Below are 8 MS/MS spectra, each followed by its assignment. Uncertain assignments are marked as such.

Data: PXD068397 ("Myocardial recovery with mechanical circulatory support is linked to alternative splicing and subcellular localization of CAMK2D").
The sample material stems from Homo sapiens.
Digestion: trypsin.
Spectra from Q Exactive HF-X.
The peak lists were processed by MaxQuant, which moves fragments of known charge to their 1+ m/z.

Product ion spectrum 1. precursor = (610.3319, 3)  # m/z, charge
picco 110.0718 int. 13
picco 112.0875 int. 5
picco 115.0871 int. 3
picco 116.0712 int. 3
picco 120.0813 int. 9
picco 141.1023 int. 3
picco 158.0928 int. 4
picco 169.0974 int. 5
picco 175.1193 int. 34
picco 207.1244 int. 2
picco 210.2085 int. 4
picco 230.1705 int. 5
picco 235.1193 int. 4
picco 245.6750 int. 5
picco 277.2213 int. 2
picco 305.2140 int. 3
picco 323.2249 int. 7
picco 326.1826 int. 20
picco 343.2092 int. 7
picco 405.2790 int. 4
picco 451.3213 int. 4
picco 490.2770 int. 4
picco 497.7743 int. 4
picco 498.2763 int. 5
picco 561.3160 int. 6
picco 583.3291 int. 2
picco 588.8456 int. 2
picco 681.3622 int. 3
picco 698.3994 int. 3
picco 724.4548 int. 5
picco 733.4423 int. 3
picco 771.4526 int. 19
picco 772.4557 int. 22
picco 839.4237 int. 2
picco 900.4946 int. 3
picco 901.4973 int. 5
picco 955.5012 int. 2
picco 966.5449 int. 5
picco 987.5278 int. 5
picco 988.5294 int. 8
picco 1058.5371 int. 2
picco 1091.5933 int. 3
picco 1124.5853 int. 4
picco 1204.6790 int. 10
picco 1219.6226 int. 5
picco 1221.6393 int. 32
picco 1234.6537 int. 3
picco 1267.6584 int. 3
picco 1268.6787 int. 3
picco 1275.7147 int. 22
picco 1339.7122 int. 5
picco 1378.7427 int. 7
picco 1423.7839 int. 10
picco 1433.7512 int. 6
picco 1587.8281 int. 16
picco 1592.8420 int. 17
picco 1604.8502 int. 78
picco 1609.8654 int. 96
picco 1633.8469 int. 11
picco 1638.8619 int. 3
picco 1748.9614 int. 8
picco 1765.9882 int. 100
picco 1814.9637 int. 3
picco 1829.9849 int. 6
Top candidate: unknown

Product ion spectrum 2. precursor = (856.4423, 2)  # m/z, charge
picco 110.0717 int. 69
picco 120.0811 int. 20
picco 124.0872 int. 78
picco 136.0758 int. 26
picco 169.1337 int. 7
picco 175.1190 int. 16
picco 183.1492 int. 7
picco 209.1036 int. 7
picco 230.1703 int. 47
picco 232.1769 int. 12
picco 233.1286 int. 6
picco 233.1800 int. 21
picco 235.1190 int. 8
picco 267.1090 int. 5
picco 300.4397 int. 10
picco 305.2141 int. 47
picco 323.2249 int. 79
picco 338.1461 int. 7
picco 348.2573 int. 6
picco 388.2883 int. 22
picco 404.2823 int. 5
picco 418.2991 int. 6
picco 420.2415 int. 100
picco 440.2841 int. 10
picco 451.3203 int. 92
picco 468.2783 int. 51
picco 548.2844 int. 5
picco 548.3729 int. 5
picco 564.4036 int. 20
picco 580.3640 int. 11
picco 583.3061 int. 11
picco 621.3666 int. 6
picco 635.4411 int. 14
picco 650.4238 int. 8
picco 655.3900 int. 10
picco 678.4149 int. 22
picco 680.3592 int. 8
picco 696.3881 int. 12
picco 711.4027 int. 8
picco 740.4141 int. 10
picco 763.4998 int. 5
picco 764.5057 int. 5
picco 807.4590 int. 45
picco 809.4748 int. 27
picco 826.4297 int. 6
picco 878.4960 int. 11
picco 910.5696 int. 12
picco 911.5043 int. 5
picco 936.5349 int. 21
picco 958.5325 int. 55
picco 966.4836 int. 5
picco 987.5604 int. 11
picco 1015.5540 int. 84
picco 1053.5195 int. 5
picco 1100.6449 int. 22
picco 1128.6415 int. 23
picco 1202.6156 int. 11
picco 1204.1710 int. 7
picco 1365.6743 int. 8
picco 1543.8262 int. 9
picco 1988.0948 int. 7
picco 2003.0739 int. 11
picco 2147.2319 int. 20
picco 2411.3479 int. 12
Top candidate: no reliable match

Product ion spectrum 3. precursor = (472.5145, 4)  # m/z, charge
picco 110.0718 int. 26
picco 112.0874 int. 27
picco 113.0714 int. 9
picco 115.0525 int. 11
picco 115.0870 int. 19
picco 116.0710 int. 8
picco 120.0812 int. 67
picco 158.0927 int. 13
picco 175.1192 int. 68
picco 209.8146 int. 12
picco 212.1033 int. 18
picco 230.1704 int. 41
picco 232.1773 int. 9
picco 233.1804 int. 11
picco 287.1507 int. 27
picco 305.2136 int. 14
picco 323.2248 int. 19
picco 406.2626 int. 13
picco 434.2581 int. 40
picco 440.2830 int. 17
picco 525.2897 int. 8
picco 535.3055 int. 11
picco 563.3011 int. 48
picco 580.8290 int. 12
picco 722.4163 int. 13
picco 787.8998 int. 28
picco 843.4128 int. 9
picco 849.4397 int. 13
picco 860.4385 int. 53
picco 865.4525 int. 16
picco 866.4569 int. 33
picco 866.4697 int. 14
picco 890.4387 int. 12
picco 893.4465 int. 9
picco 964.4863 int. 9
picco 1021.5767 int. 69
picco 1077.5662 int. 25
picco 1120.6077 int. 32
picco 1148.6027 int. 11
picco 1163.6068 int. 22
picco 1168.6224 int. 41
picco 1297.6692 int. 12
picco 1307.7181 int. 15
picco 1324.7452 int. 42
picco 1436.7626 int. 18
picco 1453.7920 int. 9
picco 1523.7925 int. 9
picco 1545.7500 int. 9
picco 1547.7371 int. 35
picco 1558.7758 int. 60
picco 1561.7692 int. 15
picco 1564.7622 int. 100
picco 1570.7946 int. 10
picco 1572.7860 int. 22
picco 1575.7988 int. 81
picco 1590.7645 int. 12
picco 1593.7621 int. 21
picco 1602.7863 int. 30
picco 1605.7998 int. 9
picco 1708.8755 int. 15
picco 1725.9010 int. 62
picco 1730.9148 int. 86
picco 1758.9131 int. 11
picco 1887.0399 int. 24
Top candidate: no peptide assigned

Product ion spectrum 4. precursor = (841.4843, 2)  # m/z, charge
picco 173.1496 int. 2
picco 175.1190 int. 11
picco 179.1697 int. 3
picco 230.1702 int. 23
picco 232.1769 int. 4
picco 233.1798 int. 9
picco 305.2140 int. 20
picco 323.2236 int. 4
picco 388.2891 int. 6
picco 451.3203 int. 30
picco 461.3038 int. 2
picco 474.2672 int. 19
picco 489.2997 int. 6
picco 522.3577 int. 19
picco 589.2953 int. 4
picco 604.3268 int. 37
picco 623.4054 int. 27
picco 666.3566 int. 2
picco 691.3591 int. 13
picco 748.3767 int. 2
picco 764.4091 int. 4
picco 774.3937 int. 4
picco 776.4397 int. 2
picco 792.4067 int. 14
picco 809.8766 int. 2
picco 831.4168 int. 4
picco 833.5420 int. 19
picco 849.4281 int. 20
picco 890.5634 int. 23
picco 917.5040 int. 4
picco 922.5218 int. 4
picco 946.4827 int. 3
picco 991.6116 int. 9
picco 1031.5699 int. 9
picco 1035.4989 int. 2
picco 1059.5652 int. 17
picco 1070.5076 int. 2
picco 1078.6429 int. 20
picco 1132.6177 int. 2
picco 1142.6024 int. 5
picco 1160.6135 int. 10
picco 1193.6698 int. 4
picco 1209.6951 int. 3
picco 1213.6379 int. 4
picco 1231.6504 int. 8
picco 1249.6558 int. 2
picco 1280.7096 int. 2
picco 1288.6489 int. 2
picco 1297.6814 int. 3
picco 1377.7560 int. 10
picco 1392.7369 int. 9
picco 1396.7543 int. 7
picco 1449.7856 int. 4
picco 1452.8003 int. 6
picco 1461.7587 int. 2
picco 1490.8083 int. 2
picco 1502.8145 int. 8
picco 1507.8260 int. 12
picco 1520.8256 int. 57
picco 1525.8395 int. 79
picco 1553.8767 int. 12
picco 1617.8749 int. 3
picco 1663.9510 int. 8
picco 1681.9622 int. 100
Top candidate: none found

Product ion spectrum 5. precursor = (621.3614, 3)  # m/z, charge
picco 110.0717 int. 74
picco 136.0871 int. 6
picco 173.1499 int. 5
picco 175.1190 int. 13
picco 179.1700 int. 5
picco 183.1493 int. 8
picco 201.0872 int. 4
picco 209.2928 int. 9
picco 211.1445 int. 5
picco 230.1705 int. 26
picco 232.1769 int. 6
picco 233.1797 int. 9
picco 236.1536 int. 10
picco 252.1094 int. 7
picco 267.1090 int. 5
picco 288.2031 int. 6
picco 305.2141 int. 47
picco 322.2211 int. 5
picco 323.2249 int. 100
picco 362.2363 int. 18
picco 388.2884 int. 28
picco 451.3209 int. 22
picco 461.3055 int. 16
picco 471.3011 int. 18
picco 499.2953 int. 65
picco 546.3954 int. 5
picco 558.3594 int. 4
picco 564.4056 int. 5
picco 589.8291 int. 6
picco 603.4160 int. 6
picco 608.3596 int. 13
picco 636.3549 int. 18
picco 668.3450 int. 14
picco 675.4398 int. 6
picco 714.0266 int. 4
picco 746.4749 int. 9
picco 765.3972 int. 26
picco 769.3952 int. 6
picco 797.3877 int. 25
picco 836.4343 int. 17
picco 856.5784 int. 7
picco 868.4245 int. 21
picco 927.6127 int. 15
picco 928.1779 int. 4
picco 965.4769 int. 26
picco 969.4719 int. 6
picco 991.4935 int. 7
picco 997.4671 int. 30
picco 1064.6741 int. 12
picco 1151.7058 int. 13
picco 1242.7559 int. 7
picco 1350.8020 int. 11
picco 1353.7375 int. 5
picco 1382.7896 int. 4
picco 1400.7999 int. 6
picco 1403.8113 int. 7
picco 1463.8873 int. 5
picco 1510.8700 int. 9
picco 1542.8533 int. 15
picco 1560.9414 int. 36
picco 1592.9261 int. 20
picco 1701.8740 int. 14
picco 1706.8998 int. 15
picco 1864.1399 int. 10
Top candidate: no confident match

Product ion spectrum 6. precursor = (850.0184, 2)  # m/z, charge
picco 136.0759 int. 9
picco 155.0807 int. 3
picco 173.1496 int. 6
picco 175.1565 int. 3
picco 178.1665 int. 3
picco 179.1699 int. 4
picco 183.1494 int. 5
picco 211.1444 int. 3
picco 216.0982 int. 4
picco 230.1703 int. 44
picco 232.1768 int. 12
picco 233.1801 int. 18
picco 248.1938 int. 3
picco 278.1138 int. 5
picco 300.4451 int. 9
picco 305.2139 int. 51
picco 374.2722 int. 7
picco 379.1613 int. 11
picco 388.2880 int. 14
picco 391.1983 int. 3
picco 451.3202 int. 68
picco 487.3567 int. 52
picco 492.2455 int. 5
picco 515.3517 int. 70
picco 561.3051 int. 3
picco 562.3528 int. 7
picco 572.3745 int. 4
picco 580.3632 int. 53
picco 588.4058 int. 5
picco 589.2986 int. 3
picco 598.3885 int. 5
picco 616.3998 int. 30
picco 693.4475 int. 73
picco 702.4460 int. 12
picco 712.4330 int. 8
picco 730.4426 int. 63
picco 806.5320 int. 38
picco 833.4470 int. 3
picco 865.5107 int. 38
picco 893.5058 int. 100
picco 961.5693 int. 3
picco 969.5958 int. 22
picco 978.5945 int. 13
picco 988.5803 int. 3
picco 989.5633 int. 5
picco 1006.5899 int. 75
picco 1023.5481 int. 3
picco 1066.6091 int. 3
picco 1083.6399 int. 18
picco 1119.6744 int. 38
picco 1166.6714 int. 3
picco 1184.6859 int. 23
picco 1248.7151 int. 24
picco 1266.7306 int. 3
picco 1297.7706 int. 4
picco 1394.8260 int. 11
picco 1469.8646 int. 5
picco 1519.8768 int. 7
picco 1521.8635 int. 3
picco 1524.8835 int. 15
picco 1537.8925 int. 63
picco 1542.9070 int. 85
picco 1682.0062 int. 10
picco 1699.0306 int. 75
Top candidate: no peptide assigned

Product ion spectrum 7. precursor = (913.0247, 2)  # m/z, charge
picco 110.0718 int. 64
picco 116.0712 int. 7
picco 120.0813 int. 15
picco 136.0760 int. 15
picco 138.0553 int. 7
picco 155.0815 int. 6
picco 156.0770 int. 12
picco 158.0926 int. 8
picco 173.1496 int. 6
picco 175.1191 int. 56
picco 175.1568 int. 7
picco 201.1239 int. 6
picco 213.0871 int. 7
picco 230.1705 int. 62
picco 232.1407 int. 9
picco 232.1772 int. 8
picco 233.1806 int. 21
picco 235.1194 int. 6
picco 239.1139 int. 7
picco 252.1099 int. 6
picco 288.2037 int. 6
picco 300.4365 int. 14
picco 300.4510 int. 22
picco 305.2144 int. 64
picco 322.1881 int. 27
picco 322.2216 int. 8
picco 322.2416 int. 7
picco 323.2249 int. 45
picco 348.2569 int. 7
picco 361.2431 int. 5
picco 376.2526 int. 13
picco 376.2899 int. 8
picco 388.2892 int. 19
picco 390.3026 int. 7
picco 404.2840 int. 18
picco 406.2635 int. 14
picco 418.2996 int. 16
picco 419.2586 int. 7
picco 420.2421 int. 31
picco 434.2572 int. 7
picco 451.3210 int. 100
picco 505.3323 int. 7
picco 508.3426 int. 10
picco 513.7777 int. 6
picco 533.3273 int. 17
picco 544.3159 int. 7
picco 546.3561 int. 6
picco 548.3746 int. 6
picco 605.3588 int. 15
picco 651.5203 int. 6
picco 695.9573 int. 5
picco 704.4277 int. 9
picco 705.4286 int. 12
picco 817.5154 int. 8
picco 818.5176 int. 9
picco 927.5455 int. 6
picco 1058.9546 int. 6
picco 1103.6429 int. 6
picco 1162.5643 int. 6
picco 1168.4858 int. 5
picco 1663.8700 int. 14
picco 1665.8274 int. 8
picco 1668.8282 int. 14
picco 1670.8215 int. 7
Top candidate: no reliable match

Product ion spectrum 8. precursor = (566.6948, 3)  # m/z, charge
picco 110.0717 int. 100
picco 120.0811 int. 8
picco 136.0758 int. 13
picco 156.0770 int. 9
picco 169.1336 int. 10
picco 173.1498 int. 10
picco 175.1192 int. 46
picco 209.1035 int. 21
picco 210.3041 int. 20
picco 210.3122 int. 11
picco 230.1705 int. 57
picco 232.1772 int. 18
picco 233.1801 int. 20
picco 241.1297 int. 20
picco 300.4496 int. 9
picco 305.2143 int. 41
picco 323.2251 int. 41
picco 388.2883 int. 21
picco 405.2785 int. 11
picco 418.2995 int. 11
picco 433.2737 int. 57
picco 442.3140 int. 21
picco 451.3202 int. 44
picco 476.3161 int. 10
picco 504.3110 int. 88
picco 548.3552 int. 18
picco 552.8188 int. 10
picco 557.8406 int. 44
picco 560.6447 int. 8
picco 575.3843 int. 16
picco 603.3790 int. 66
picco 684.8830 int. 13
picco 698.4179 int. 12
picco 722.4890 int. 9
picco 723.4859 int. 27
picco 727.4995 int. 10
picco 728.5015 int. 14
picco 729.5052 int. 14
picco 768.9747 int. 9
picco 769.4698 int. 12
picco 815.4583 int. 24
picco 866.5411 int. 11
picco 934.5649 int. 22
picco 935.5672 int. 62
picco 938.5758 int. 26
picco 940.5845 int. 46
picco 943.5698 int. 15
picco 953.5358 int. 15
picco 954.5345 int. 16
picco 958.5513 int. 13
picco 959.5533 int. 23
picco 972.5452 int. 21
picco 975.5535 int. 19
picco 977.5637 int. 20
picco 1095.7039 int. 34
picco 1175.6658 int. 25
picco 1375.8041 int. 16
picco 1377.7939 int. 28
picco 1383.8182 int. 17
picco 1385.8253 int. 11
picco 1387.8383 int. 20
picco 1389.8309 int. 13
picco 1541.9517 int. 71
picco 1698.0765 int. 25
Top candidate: [TMTpro]-QGIDPK[TMTpro]K[TMTpro]
Confidence: 0.30
Other possibilities: another sequence or form, probability 0.70
Interpreted peaks: 451.3202 y1; 442.3140 y2++; 1095.7039 y4; 548.3552 y4++; 433.2737 b1; 603.3790 b3; 815.4583 b5; 405.2785 a1; 575.3843 a3; 1698.0765 precursor; 305.2143 cleaved tag